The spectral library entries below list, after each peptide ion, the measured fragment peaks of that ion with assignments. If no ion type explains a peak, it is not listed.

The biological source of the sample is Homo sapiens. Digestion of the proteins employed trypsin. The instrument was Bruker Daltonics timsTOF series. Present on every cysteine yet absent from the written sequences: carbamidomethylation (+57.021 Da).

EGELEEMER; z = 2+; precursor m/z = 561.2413
243.135 = 6 <int EL>
298.102 = 13 <b3-H2O>
304.163 = 7 <y2>
316.113 = 9 <b3>
411.181 = 5 <b4-H2O>
435.202 = 28 <y3>
540.226 = 10 <b5-H2O>
546.233 = 5 <y4-H2O>
558.237 = 7 <b5>
564.241 = 70 <y4>
669.273 = 5 <b6-H2O>
675.272 = 34 <y5-H2O>
693.281 = 100 <y5>
806.366 = 49 <y6>
935.419 = 7 <y7>
992.427 = 5 <y8>
How sure: firm